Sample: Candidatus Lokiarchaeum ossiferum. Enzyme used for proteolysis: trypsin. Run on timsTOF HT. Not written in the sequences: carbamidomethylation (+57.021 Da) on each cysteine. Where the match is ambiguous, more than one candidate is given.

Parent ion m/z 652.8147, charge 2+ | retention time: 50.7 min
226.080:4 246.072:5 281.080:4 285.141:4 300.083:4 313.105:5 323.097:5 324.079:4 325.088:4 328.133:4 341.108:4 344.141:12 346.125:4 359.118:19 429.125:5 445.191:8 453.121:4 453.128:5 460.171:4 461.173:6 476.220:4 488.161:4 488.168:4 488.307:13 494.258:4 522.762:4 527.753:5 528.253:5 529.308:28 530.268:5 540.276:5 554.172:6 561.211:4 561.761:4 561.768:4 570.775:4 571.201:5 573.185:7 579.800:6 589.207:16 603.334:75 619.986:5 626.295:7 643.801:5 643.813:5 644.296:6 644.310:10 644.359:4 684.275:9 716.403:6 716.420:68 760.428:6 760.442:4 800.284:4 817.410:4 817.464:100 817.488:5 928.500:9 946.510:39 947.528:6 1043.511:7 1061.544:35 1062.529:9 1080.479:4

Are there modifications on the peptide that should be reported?
Yes. Mods: acetylation on the N-terminus.

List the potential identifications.
[Acetyl]-SNDETLDDILK, almost certain

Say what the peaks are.
ion	m/z
y7	817.464
y5	603.334
y6	716.420
y8	946.510
y9	1061.544
b3	359.118
b5	589.207
y4	488.307
internal-LDD	344.141
b6-18	684.275
y8-18	928.500
internal-TLDD	445.191
p-17^2+	644.296
b5-18	571.201
p-18^2+	643.813
b4	488.161
b3-18	341.108
b7-17	800.284
internal-DET	346.125
a5	561.211
y9-17^2+	522.762
b2-18	226.080

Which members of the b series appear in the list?
b3, b4 and b5.

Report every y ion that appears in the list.
y4, y5, y6, y7, y8 and y9.

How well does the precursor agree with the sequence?
m/z (calc) = 652.8144; error = +0.4 ppm.